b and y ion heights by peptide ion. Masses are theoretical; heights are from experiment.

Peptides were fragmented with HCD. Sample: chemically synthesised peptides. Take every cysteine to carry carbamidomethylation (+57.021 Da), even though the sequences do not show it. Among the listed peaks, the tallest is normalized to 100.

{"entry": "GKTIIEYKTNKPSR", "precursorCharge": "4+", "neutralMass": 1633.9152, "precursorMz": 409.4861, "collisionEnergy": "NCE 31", "peaks": [
  {"mz": 175.12, "intensity": 54, "ann": "y1"},
  {"mz": 180.11, "intensity": 22, "ann": "y3++"},
  {"mz": 186.12, "intensity": 38, "ann": "b2"},
  {"mz": 262.15, "intensity": 17, "ann": "y2"},
  {"mz": 277.50, "intensity": 2, "ann": "y7+++"},
  {"mz": 287.17, "intensity": 9, "ann": "b3"},
  {"mz": 301.17, "intensity": 2, "ann": "y5++"},
  {"mz": 331.85, "intensity": 14, "ann": "y8+++"},
  {"mz": 351.70, "intensity": 11, "ann": "y6++"},
  {"mz": 359.20, "intensity": 100, "ann": "y3"},
  {"mz": 400.26, "intensity": 32, "ann": "b4"},
  {"mz": 403.23, "intensity": 10, "ann": "b7++"},
  {"mz": 412.56, "intensity": 7, "ann": "y10+++"},
  {"mz": 415.75, "intensity": 34, "ann": "y7++"},
  {"mz": 483.94, "intensity": 2, "ann": "y12+++"},
  {"mz": 487.30, "intensity": 11, "ann": "y4"},
  {"mz": 487.61, "intensity": 3, "ann": "b13+++"},
  {"mz": 497.28, "intensity": 62, "ann": "y8++"},
  {"mz": 513.34, "intensity": 5, "ann": "b5"},
  {"mz": 561.80, "intensity": 42, "ann": "y9++"},
  {"mz": 601.34, "intensity": 14, "ann": "y5"},
  {"mz": 618.34, "intensity": 77, "ann": "y10++"},
  {"mz": 674.88, "intensity": 2, "ann": "y11++"},
  {"mz": 702.39, "intensity": 36, "ann": "y6"},
  {"mz": 830.48, "intensity": 7, "ann": "y7"},
  {"mz": 993.55, "intensity": 4, "ann": "y8"}
]}

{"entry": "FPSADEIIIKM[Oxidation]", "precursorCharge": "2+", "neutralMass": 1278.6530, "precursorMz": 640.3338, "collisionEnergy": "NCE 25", "peaks": [
  {"mz": 166.05, "intensity": 27, "ann": "y1"},
  {"mz": 245.13, "intensity": 18, "ann": "b2"},
  {"mz": 294.15, "intensity": 44, "ann": "y2"},
  {"mz": 332.16, "intensity": 6, "ann": "b3"},
  {"mz": 403.20, "intensity": 5, "ann": "b4"},
  {"mz": 407.23, "intensity": 21, "ann": "y3"},
  {"mz": 520.32, "intensity": 13, "ann": "y4"},
  {"mz": 557.81, "intensity": 4, "ann": "b10++"},
  {"mz": 566.80, "intensity": 100, "ann": "y10++"},
  {"mz": 633.40, "intensity": 7, "ann": "y5"},
  {"mz": 647.27, "intensity": 6, "ann": "b6"},
  {"mz": 760.35, "intensity": 14, "ann": "b7"},
  {"mz": 762.44, "intensity": 8, "ann": "y6"},
  {"mz": 873.44, "intensity": 28, "ann": "b8"},
  {"mz": 877.47, "intensity": 13, "ann": "y7"},
  {"mz": 948.51, "intensity": 9, "ann": "y8"},
  {"mz": 986.52, "intensity": 26, "ann": "b9"},
  {"mz": 1035.54, "intensity": 34, "ann": "y9"},
  {"mz": 1114.61, "intensity": 8, "ann": "b10"},
  {"mz": 1132.59, "intensity": 6, "ann": "y10"}
]}

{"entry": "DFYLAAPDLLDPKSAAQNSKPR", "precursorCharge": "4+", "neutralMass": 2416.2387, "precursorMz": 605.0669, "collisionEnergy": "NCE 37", "peaks": [
  {"mz": 175.12, "intensity": 11, "ann": "y1"},
  {"mz": 263.10, "intensity": 38, "ann": "b2"},
  {"mz": 272.17, "intensity": 13, "ann": "y2"},
  {"mz": 426.17, "intensity": 20, "ann": "b3"},
  {"mz": 479.76, "intensity": 8, "ann": "y9++"},
  {"mz": 487.30, "intensity": 6, "ann": "y4"},
  {"mz": 543.80, "intensity": 8, "ann": "y10++"},
  {"mz": 579.65, "intensity": 18, "ann": "y16+++"},
  {"mz": 592.33, "intensity": 100, "ann": "y11++"},
  {"mz": 601.34, "intensity": 14, "ann": "y5"},
  {"mz": 649.84, "intensity": 13, "ann": "y12++"},
  {"mz": 706.39, "intensity": 7, "ann": "y13++"},
  {"mz": 729.40, "intensity": 9, "ann": "y6"},
  {"mz": 730.38, "intensity": 5, "ann": "b13++"},
  {"mz": 762.93, "intensity": 11, "ann": "y14++"},
  {"mz": 800.44, "intensity": 13, "ann": "y7"},
  {"mz": 820.44, "intensity": 19, "ann": "y15++"},
  {"mz": 868.97, "intensity": 20, "ann": "y16++"},
  {"mz": 871.47, "intensity": 17, "ann": "y8"},
  {"mz": 904.49, "intensity": 6, "ann": "y17++"},
  {"mz": 958.51, "intensity": 35, "ann": "y9"},
  {"mz": 1183.65, "intensity": 33, "ann": "y11"},
  {"mz": 1298.68, "intensity": 9, "ann": "y12"}
]}

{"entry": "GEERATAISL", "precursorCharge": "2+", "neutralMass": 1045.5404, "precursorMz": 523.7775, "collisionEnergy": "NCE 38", "peaks": [
  {"mz": 132.10, "intensity": 53, "ann": "y1"},
  {"mz": 187.07, "intensity": 3, "ann": "b2"},
  {"mz": 219.13, "intensity": 69, "ann": "y2"},
  {"mz": 458.23, "intensity": 3, "ann": "b9++"},
  {"mz": 472.22, "intensity": 10, "ann": "b4"},
  {"mz": 543.25, "intensity": 5, "ann": "b5"},
  {"mz": 644.30, "intensity": 14, "ann": "b6"},
  {"mz": 715.34, "intensity": 100, "ann": "b7"},
  {"mz": 828.42, "intensity": 35, "ann": "b8"},
  {"mz": 915.45, "intensity": 11, "ann": "b9"}
]}

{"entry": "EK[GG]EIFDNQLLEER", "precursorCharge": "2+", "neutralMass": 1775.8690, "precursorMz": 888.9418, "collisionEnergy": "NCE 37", "peaks": [
  {"mz": 175.12, "intensity": 46, "ann": "y1"},
  {"mz": 304.16, "intensity": 53, "ann": "y2"},
  {"mz": 372.19, "intensity": 24, "ann": "b2"},
  {"mz": 433.20, "intensity": 26, "ann": "y3"},
  {"mz": 501.23, "intensity": 30, "ann": "b3"},
  {"mz": 546.29, "intensity": 31, "ann": "y4"},
  {"mz": 659.37, "intensity": 20, "ann": "y5"},
  {"mz": 787.43, "intensity": 12, "ann": "y6"},
  {"mz": 901.47, "intensity": 86, "ann": "y7"},
  {"mz": 1016.50, "intensity": 52, "ann": "y8"},
  {"mz": 1163.57, "intensity": 100, "ann": "y9"},
  {"mz": 1276.65, "intensity": 45, "ann": "y10"},
  {"mz": 1405.70, "intensity": 43, "ann": "y11"}
]}

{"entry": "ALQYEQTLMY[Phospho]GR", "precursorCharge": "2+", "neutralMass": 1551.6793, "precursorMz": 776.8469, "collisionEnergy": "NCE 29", "peaks": [
  {"mz": 175.12, "intensity": 14, "ann": "y1"},
  {"mz": 185.13, "intensity": 26, "ann": "b2"},
  {"mz": 232.14, "intensity": 15, "ann": "y2"},
  {"mz": 313.19, "intensity": 47, "ann": "b3"},
  {"mz": 475.17, "intensity": 36, "ann": "y3"},
  {"mz": 476.25, "intensity": 12, "ann": "b4"},
  {"mz": 605.29, "intensity": 5, "ann": "b5"},
  {"mz": 606.21, "intensity": 51, "ann": "y4"},
  {"mz": 719.29, "intensity": 48, "ann": "y5"},
  {"mz": 820.34, "intensity": 56, "ann": "y6"},
  {"mz": 948.40, "intensity": 7, "ann": "y7"},
  {"mz": 1077.44, "intensity": 46, "ann": "y8"},
  {"mz": 1240.51, "intensity": 100, "ann": "y9"}
]}

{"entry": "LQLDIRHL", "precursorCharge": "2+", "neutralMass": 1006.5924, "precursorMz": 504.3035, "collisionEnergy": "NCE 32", "peaks": [
  {"mz": 242.15, "intensity": 46, "ann": "b2"},
  {"mz": 269.16, "intensity": 9, "ann": "y2"},
  {"mz": 269.68, "intensity": 3, "ann": "y4++"},
  {"mz": 383.73, "intensity": 4, "ann": "y6++"},
  {"mz": 425.26, "intensity": 10, "ann": "y3"},
  {"mz": 438.76, "intensity": 22, "ann": "b7++"},
  {"mz": 447.76, "intensity": 8, "ann": "y7++"},
  {"mz": 538.35, "intensity": 73, "ann": "y4"},
  {"mz": 653.37, "intensity": 45, "ann": "y5"},
  {"mz": 739.45, "intensity": 3, "ann": "b6"},
  {"mz": 766.46, "intensity": 100, "ann": "y6"},
  {"mz": 876.51, "intensity": 4, "ann": "b7"},
  {"mz": 894.52, "intensity": 14, "ann": "y7"}
]}

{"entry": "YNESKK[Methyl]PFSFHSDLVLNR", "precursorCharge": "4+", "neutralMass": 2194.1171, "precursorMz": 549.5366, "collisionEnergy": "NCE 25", "peaks": [
  {"mz": 175.12, "intensity": 2, "ann": "y1"},
  {"mz": 278.11, "intensity": 23, "ann": "b2"},
  {"mz": 289.16, "intensity": 13, "ann": "y2"},
  {"mz": 307.70, "intensity": 1, "ann": "y5++"},
  {"mz": 382.70, "intensity": 2, "ann": "b6++"},
  {"mz": 402.25, "intensity": 56, "ann": "y3"},
  {"mz": 407.16, "intensity": 6, "ann": "b3"},
  {"mz": 408.73, "intensity": 3, "ann": "y7++"},
  {"mz": 460.56, "intensity": 12, "ann": "b11+++"},
  {"mz": 477.26, "intensity": 5, "ann": "y8++"},
  {"mz": 477.92, "intensity": 8, "ann": "y12+++"},
  {"mz": 489.57, "intensity": 18, "ann": "b12+++"},
  {"mz": 501.31, "intensity": 47, "ann": "y4"},
  {"mz": 504.76, "intensity": 2, "ann": "b8++"},
  {"mz": 525.29, "intensity": 7, "ann": "y13+++"},
  {"mz": 527.92, "intensity": 82, "ann": "b13+++"},
  {"mz": 565.61, "intensity": 37, "ann": "b14+++"},
  {"mz": 567.99, "intensity": 7, "ann": "y14+++"},
  {"mz": 597.00, "intensity": 46, "ann": "y15+++"},
  {"mz": 598.63, "intensity": 6, "ann": "b15+++"},
  {"mz": 614.40, "intensity": 31, "ann": "y5"},
  {"mz": 621.81, "intensity": 5, "ann": "b10++"},
  {"mz": 640.01, "intensity": 92, "ann": "y16+++"},
  {"mz": 667.85, "intensity": 4, "ann": "y11++"},
  {"mz": 674.34, "intensity": 2, "ann": "b17+++"},
  {"mz": 678.03, "intensity": 100, "ann": "y17+++"},
  {"mz": 690.34, "intensity": 34, "ann": "b11++"},
  {"mz": 716.37, "intensity": 20, "ann": "y12++"},
  {"mz": 729.43, "intensity": 19, "ann": "y6"},
  {"mz": 791.37, "intensity": 25, "ann": "b13++"},
  {"mz": 816.46, "intensity": 18, "ann": "y7"},
  {"mz": 847.91, "intensity": 17, "ann": "b14++"},
  {"mz": 897.45, "intensity": 7, "ann": "b15++"}
]}

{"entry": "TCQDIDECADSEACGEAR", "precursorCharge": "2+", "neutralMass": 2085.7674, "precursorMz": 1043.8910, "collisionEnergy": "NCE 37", "peaks": [
  {"mz": 175.12, "intensity": 32, "ann": "y1"},
  {"mz": 246.16, "intensity": 53, "ann": "y2"},
  {"mz": 262.09, "intensity": 84, "ann": "b2"},
  {"mz": 375.20, "intensity": 6, "ann": "y3"},
  {"mz": 390.14, "intensity": 16, "ann": "b3"},
  {"mz": 432.22, "intensity": 19, "ann": "y4"},
  {"mz": 505.17, "intensity": 41, "ann": "b4"},
  {"mz": 592.25, "intensity": 17, "ann": "y5"},
  {"mz": 663.29, "intensity": 43, "ann": "y6"},
  {"mz": 792.33, "intensity": 16, "ann": "y7"},
  {"mz": 879.36, "intensity": 100, "ann": "y8"},
  {"mz": 994.39, "intensity": 43, "ann": "y9"},
  {"mz": 1065.43, "intensity": 38, "ann": "y10"},
  {"mz": 1225.46, "intensity": 48, "ann": "y11"},
  {"mz": 1354.50, "intensity": 45, "ann": "y12"},
  {"mz": 1469.53, "intensity": 54, "ann": "y13"},
  {"mz": 1582.61, "intensity": 12, "ann": "y14"},
  {"mz": 1697.64, "intensity": 13, "ann": "y15"}
]}

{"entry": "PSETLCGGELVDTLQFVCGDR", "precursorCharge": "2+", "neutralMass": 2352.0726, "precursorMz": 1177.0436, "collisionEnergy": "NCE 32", "peaks": [
  {"mz": 175.12, "intensity": 60, "ann": "y1"},
  {"mz": 185.09, "intensity": 43, "ann": "b2"},
  {"mz": 290.15, "intensity": 6, "ann": "y2"},
  {"mz": 314.13, "intensity": 57, "ann": "b3"},
  {"mz": 347.17, "intensity": 38, "ann": "y3"},
  {"mz": 415.18, "intensity": 100, "ann": "b4"},
  {"mz": 507.20, "intensity": 90, "ann": "y4"},
  {"mz": 528.27, "intensity": 38, "ann": "b5"},
  {"mz": 606.27, "intensity": 55, "ann": "y5"},
  {"mz": 688.30, "intensity": 19, "ann": "b6"},
  {"mz": 745.32, "intensity": 6, "ann": "b7"},
  {"mz": 753.33, "intensity": 68, "ann": "y6"},
  {"mz": 802.34, "intensity": 9, "ann": "b8"},
  {"mz": 881.39, "intensity": 51, "ann": "y7"},
  {"mz": 931.38, "intensity": 30, "ann": "b9"},
  {"mz": 994.48, "intensity": 28, "ann": "y8"},
  {"mz": 1044.47, "intensity": 27, "ann": "b10"},
  {"mz": 1095.53, "intensity": 82, "ann": "y9"},
  {"mz": 1143.54, "intensity": 10, "ann": "b11"},
  {"mz": 1210.55, "intensity": 94, "ann": "y10"},
  {"mz": 1258.56, "intensity": 10, "ann": "b12"},
  {"mz": 1309.62, "intensity": 53, "ann": "y11"},
  {"mz": 1422.70, "intensity": 47, "ann": "y12"},
  {"mz": 1551.75, "intensity": 19, "ann": "y13"},
  {"mz": 1608.77, "intensity": 23, "ann": "y14"},
  {"mz": 1665.79, "intensity": 57, "ann": "y15"},
  {"mz": 1938.90, "intensity": 8, "ann": "y17"}
]}

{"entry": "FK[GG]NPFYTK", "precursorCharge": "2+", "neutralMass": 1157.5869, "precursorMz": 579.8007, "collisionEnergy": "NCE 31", "peaks": [
  {"mz": 147.11, "intensity": 20, "ann": "y1"},
  {"mz": 248.16, "intensity": 21, "ann": "y2"},
  {"mz": 390.21, "intensity": 17, "ann": "b2"},
  {"mz": 411.22, "intensity": 21, "ann": "y3"},
  {"mz": 504.26, "intensity": 23, "ann": "b3"},
  {"mz": 506.27, "intensity": 8, "ann": "y7++"},
  {"mz": 558.29, "intensity": 11, "ann": "y4"},
  {"mz": 655.34, "intensity": 74, "ann": "y5"},
  {"mz": 748.38, "intensity": 5, "ann": "b5"},
  {"mz": 769.39, "intensity": 100, "ann": "y6"},
  {"mz": 911.44, "intensity": 4, "ann": "b6"},
  {"mz": 1011.53, "intensity": 15, "ann": "y7"},
  {"mz": 1012.49, "intensity": 7, "ann": "b7"}
]}